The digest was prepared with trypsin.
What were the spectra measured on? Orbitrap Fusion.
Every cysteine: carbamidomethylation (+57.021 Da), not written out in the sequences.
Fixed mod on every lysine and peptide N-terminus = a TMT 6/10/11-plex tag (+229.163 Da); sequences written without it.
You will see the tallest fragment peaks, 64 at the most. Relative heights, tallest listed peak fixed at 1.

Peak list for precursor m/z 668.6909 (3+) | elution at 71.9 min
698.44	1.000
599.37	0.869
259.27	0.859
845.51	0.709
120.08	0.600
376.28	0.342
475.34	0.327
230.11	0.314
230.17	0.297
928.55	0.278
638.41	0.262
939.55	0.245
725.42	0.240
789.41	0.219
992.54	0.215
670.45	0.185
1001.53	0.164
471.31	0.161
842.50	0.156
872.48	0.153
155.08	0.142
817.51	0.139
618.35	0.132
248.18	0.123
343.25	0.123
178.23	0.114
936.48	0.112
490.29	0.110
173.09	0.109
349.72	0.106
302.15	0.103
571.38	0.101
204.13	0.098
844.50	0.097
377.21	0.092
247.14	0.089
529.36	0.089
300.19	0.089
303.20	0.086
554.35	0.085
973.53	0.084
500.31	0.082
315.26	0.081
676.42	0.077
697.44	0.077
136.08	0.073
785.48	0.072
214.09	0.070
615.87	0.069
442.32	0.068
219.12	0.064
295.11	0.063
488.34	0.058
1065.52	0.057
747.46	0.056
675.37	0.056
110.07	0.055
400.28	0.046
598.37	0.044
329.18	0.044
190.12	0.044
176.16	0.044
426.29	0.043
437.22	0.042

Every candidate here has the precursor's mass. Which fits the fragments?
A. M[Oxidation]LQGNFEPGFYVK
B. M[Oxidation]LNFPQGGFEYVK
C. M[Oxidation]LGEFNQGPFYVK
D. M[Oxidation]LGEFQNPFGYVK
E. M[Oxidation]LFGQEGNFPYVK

A
Matched fragment ions of the b and y series: 13 for A, 5 for B, 8 for C, 8 for D and 5 for E.

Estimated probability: 99%
Annotated peaks: [(376.28, "y1 +K"), (475.34, "y2 +V"), (638.41, "y3 +Y"), (785.48, "y4 +F"), (842.50, "y5 +G"), (939.55, "y6 +P"), (377.21, "b1 +M[Oxidation]"), (490.29, "b2 +L"), (618.35, "b3 +Q"), (675.37, "b4 +G"), (789.41, "b5 +N"), (936.48, "b6 +F"), (1065.52, "b7 +E"), (426.29, "b2-CH4SO"), (554.35, "b3-CH4SO"), (725.42, "b5-CH4SO"), (872.48, "b6-CH4SO"), (1001.53, "b7-CH4SO"), (302.15, "int(PGF)"), (120.08, "F immonium"), (136.08, "Y immonium"), (230.17, "tag ion")]